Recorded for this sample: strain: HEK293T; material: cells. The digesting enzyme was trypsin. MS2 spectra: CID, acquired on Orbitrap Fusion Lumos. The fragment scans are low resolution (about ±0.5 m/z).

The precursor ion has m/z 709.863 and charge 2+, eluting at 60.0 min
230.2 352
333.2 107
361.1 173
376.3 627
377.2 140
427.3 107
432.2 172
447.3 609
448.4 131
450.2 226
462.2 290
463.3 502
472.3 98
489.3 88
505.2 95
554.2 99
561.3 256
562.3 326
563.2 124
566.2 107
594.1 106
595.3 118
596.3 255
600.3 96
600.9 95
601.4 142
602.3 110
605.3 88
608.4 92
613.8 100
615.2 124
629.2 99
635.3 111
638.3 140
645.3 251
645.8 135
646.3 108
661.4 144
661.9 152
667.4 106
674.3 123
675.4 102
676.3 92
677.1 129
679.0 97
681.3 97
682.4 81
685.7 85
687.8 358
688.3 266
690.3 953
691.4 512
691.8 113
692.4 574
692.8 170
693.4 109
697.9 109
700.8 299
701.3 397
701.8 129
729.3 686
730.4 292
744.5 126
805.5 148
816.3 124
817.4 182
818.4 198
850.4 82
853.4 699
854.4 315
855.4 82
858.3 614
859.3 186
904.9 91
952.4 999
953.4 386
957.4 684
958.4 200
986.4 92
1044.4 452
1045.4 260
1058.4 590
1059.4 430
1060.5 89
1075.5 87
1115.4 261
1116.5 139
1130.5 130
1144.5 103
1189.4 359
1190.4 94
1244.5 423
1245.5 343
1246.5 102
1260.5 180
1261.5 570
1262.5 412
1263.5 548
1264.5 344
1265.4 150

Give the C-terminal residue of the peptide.
Arginine (R).

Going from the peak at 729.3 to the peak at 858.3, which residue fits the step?
The gap comes to 129.0. The residue that fits is glutamate (E), residue mass 129.0.

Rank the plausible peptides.
1. (+229.16)-MTVEYVYER, 99%

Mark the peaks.
566.2 (y4) | 729.3 (y5) | 858.3 (y6) | 957.4 (y7) | 1058.4 (y8) | 361.1 (b1) | 462.2 (b2) | 561.3 (b3) | 690.3 (b4) | 853.4 (b5) | 952.4 (b6) | 1115.4 (b7) | 1244.5 (b8) | 333.2 (a1) | 700.8 (prec-H2O++) | 691.4 (b4 13C) | 730.4 (y5 13C) | 854.4 (b5 13C) | 859.3 (y6 13C) | 953.4 (b6 13C) | 958.4 (y7 13C) | 1059.4 (y8 13C) | 1116.5 (b7 13C) | 1245.5 (b8 13C)

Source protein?
NF-kappa-B-repressing factor (NKRF, O15226, Homo sapiens), residues 464 to 472 (not unique: other genes encoding it, 1).

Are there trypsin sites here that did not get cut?
No, none.